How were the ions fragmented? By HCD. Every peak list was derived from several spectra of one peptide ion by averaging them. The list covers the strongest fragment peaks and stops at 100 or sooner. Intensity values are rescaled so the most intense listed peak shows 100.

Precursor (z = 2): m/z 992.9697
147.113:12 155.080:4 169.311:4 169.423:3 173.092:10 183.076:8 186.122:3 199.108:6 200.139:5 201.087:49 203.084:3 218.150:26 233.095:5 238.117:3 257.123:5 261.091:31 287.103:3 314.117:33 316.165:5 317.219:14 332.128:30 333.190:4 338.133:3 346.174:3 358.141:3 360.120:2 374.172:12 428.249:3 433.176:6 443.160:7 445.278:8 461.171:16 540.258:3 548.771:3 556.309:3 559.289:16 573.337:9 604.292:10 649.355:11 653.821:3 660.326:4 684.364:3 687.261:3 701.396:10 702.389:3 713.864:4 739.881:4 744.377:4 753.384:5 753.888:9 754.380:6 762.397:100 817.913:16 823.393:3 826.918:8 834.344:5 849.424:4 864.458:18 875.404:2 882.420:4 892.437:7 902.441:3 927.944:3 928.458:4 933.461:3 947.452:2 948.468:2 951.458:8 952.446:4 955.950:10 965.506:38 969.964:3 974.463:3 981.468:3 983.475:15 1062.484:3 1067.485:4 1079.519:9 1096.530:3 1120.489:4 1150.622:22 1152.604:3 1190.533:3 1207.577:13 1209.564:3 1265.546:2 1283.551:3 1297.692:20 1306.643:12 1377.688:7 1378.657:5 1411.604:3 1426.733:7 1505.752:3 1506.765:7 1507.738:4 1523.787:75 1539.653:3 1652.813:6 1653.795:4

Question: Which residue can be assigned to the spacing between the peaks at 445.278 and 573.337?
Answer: The separation is 128.059, consistent with glutamine (Q) at residue mass 128.059.

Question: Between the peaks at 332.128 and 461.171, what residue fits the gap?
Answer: That is a gap of 129.043, so it matches glutamate (E) (residue mass 129.043).

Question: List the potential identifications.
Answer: EAMEPEFK[Carboxymethyl]TYQQQVAK, almost certain, 99%

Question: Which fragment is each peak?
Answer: 147.113 is y1 +K | 218.150 is y2 +A | 317.219 is y3 +V | 445.278 is y4 +Q | 573.337 is y5 +Q | 701.396 is y6 +Q | 864.458 is y7 +Y | 965.506 is y8 +T | 201.087 is b2 +EA | 332.128 is b3 +M | 461.171 is b4 +E | 687.261 is b6 +PE | 200.139 is y2-18 | 428.249 is y4-17 | 556.309 is y5-17 | 684.364 is y6-17 | 1506.765 is y12-18 | 1507.738 is y12-17 | 753.888 is y12-18^2 | 754.380 is y12-17^2 | 183.076 is b2-18 | 314.117 is b3-18 | 443.160 is b4-18 | 173.092 is a2 | 433.176 is a4 | 358.141 is internal MEP | 374.172 is internal PEF | 702.389 is y6 M+1

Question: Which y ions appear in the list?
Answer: y1, y2, y3, y4, y5, y6, y7 and y8.

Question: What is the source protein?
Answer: Serine hydroxymethyltransferase (glyA, P0A825), residues 278 to 293.

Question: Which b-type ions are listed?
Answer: b2, b3, b4 and b6.